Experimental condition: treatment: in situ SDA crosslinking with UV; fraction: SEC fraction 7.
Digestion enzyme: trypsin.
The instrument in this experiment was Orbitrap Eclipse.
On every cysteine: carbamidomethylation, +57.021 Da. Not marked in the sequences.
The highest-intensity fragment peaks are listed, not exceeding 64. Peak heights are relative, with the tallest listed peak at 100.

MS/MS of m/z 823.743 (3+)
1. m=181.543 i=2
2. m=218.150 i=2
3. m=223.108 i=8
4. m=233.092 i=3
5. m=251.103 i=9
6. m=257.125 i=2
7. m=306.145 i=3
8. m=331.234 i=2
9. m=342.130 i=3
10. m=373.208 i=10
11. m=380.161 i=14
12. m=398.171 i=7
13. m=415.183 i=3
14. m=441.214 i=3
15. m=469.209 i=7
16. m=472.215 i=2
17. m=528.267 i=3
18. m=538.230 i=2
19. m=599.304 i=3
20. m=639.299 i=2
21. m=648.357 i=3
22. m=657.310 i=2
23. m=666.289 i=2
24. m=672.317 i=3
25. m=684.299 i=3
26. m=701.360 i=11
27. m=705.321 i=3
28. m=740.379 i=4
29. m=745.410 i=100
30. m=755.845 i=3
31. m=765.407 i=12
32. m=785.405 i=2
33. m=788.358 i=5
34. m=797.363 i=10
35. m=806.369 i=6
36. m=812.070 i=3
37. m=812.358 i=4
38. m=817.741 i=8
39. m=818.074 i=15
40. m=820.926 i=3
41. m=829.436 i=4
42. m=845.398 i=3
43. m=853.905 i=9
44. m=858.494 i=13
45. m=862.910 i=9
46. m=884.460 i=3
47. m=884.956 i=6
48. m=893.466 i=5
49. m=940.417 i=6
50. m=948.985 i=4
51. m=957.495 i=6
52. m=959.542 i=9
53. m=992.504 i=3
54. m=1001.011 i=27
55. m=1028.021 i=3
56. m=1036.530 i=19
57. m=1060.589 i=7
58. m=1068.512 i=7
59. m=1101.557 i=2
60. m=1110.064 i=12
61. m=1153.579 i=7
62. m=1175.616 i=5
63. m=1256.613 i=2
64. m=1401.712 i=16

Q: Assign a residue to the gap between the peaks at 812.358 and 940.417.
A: The gap is 128.059, which matches glutamine (Q), residue mass 128.059.

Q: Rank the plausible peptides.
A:
1) YSFASQQQKPEDTTIPSTELAK (prob. 99%)

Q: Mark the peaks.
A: 745.410 is y7; 1001.011 is y18(2+); 1036.530 is y19(2+); 1401.712 is y13; 818.074 is precursor-17(3+); 380.161 is b3-18; 858.494 is y8; 1110.064 is y20(2+); 765.407 is y14(2+); 701.360 is y13(2+); 373.208 is y7(2+); 797.363 is b14-18(2+); 853.905 is b15-18(2+); 251.103 is b2; 959.542 is y9; 862.910 is b15(2+); 817.741 is precursor-18(3+); 223.108 is a2; 469.209 is b4; 398.171 is b3; 1060.589 is y10; 1153.579 is y21(2+); 1068.512 is b9; 884.956 is y16-17(2+); 957.495 is y17(2+); 806.369 is b14(2+); 940.417 is b8; 893.466 is y16(2+); 1175.616 is y11; 948.985 is y17-17(2+); 740.379 is y20(3+); 829.436 is y15(2+); 812.358 is b7; 755.845 is b13(2+); 992.504 is y18-17(2+); 599.304 is int(PSTELA); 705.321 is b12(2+); 820.926 is y15-17(2+); 528.267 is int(PSTEL); 684.299 is b6; 648.357 is y6; 306.145 is int(SFA); 415.183 is int(PSTE); 342.130 is int(PED); 1028.021 is y19-17(2+); 441.214 is a4; 233.092 is b2-18; 884.460 is y16-18(2+); 331.234 is y3; 666.289 is b6-18; 639.299 is b11-17(2+); 1101.557 is y20-17(2+); 472.215 is int(SQQQ); 257.125 is int(QQ); 657.310 is int(PEDTTI); 538.230 is b5-18; 218.150 is y2